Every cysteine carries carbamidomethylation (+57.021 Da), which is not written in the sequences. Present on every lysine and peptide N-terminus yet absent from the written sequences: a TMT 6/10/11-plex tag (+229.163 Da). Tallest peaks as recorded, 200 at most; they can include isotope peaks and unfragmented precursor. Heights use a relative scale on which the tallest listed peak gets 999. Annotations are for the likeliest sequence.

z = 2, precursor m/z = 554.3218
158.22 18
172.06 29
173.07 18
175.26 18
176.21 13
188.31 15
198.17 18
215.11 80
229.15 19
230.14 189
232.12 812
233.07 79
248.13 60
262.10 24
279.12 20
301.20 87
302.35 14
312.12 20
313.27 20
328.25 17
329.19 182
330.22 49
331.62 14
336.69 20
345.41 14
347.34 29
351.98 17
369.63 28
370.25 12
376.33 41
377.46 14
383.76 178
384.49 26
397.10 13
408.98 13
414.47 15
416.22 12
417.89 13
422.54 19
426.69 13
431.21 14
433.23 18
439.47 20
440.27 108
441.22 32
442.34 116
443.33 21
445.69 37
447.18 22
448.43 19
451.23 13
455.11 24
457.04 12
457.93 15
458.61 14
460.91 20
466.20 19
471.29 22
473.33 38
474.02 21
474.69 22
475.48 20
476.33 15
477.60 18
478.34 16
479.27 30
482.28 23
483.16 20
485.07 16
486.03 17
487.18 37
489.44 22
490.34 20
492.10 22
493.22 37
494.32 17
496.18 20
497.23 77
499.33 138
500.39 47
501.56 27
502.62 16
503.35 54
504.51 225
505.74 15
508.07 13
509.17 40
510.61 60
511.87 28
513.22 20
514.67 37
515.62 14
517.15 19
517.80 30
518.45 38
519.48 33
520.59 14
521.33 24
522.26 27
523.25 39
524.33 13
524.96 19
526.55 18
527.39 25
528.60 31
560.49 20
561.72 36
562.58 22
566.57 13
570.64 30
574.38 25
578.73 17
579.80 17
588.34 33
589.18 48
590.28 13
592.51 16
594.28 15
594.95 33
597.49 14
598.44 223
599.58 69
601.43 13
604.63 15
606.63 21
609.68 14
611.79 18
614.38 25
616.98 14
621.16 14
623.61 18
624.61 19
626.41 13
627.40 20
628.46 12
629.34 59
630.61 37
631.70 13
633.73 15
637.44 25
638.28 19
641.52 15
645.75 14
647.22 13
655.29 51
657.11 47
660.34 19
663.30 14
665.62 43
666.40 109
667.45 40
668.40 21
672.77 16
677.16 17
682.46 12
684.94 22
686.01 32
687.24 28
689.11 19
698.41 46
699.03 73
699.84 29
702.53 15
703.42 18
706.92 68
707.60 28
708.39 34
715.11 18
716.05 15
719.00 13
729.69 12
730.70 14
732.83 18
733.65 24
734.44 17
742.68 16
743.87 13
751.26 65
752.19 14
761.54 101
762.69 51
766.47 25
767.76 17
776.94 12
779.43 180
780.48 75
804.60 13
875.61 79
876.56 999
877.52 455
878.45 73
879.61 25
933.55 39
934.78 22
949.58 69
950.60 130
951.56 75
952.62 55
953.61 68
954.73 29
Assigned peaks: y(2)-NH3 215.11 | y(2) 232.12 | a(1) 301.20 | b(1) or y(3)-H2O 329.19 | b(2) 442.34 | b(2) 13C 443.33 | y(4)-NH3 493.22 | b(3) 499.33 | b(3) 13C 500.39 | b(4) 598.44 | b(4) 13C 599.58 | y(6) 666.40 | y(6) 13C 667.45 | b(5) 761.54 | b(5) 13C 762.69 | y(7) 779.43 | y(7) 13C 780.48 | b(6) 876.56 | b(6) 13C 877.52 | b(7) 933.55
Top hit: VLGVYDGR
Conf.: very high, 99%
Modified residues: only the fixed ones; Molecular formula: C47[13C]4H83N12[15N]O14; Error: +0.3 ppm; Explained intensity: 42%; Cleavages seen: 7 of 7; Taxon: Pelagomonas calceolata; Precursor neutral mass: 1106.629 Da

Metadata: Species sampled: Pelagomonas calceolata. Sample conditions: strain: CCMP1756; material: cells; medium: Aquil synthetic seawater; mixed conditions: iron replete, deplete and resupply at high and low light, day and night, plus pooled reference; fraction: 3. Proteins were proteolysed with trypsin. Spectra were recorded on LTQ Orbitrap Velos using CID fragmentation. Expect fragment mass errors of up to 0.5 m/z.